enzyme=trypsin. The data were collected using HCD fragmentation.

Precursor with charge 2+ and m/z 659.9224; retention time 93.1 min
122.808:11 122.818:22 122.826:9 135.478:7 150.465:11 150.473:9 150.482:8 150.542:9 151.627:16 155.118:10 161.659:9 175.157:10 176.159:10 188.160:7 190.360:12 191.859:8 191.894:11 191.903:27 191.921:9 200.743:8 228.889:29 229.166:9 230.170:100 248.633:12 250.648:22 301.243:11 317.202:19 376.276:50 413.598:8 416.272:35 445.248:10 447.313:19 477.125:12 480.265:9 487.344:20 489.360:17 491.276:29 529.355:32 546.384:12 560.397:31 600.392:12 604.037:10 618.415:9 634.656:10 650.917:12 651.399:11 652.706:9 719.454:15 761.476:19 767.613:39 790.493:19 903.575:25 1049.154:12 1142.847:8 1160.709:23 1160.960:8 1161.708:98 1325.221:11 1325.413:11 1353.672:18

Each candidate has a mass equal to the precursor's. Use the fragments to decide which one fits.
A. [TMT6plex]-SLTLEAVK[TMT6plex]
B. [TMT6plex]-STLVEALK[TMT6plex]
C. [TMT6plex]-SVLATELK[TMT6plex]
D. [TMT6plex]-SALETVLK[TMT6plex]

Answer: C ([TMT6plex]-SVLATELK[TMT6plex]). Counting the matched b and y ions gives 3 for A, 4 for B, 9 for C and 3 for D.

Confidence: 0.99
Assigned peaks: 376.276 y1; 489.360 y2; 719.454 y4; 790.493 y5; 903.575 y6; 317.202 b1; 416.272 b2; 529.355 b3; 600.392 b4; 650.917 parent-H2O(2+); 230.170 intact tag